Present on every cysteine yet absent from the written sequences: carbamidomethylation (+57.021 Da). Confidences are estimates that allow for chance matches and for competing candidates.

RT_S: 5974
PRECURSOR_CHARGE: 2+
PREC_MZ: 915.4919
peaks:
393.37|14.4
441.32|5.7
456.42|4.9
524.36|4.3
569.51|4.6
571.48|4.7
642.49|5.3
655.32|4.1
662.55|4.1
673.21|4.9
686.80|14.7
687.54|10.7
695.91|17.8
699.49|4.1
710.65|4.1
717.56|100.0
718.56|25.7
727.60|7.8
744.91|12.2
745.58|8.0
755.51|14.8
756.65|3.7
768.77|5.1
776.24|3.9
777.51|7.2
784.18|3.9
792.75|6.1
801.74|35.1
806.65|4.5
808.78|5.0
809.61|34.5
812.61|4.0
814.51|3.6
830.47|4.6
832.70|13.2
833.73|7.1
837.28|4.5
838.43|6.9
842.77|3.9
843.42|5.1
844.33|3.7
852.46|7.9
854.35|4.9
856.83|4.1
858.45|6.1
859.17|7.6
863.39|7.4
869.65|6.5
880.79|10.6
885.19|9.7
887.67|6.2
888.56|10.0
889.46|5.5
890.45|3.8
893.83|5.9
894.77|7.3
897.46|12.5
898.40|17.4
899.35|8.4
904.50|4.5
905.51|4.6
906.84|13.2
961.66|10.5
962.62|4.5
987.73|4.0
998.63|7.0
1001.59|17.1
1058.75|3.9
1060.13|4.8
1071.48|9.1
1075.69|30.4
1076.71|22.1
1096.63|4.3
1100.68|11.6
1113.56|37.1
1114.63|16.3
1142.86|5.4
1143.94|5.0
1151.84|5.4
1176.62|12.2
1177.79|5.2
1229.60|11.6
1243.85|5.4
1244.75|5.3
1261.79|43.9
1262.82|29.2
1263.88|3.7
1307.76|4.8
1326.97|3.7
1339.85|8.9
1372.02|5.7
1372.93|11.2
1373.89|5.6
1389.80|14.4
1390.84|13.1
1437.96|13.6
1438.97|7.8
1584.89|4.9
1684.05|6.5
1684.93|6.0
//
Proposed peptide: IDIVQWNEDPKVFVK, 0.99
Calculated monoisotopic mass: 1828.9723 Da | Matched intensity: 55% | Species: Staphylococcus aureus | Neutral mass: 1828.969 Da | Order not fixed by the main ion series: P10-V12
Ions assigned: 393.37 (y3), 441.32 (b4), 569.51 (b5), 699.49 (y6-H2O), 717.56 (y6), 718.56 (y6 13C), 727.60 (a6), 744.91 (y12^2), 755.51 (b6), 756.65 (b6 13C), 801.74 (y13^2), 814.51 (y7-H2O), 832.70 (y7), 833.73 (y7 13C), 852.46 (b7-NH3), 859.17 (y14^2), 869.65 (b7), 906.84 (parent-H2O^2), 961.66 (y8), 962.62 (y8 13C), 998.63 (b8), 1058.75 (y9-NH3), 1075.69 (y9), 1076.71 (y9 13C), 1096.63 (b9-NH3), 1113.56 (b9), 1114.63 (b9 13C), 1243.85 (y10-H2O), 1261.79 (y10), 1262.82 (y10 13C), 1389.80 (y11), 1390.84 (y11 13C), 1437.96 (b12), 1438.97 (b12 13C), 1584.89 (b13), 1684.05 (b14), 1684.93 (b14 13C)

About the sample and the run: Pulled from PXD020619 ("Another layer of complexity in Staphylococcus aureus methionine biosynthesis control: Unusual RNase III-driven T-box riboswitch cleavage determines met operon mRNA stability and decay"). The sample was prepared from Staphylococcus aureus subsp. aureus str. Newman. The peptides result from digestion with trypsin. Fragmentation technique: CID. Low-resolution MS/MS; allow 0.5 m/z on fragment masses.